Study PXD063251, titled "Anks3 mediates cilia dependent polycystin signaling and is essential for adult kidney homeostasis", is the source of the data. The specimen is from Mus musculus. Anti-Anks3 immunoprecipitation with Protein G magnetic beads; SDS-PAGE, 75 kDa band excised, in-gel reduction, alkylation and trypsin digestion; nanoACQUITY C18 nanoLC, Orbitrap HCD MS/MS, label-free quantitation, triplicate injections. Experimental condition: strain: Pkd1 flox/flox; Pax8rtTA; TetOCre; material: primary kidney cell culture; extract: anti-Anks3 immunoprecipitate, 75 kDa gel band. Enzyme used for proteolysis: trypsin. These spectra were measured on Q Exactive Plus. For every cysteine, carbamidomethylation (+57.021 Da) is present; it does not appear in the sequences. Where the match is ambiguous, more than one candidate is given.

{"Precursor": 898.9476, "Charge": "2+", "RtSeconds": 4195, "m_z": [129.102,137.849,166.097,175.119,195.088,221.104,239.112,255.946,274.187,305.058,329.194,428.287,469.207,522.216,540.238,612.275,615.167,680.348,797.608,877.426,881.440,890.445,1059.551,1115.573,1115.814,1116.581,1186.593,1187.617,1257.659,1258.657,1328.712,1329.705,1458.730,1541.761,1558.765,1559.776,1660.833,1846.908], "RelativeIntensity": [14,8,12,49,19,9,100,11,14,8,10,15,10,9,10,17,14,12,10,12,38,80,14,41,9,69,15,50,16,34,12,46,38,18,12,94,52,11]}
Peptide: HTTEAAAGALQNITAGDR
Est. probability: 0.90
Modified residues: none; Molecular formula: C73H121N25O28; Monoisotopic mass: 1795.8813 Da; Precursor error: -0.4 ppm; Bonds covered: 5 of 17; From protein: Plakophilin-3 (Pkp3, Q9QY23); Position in protein: 623-640; Protein's organism: Mus musculus; Measured neutral mass: 1795.881 Da; Order not fixed by the main ion series: H1-T2, T3-E4, G8-D17
Fragment assignments: y1 (175.119) | b2-H2O (221.104) | b2 (239.112) | b4 (469.207) | b5 (540.238) | parent-NH3^2 (890.445) | y11 (1115.573) | y13 (1257.659) | y14 (1328.712) | y16-NH3 (1541.761) | y16 (1558.765)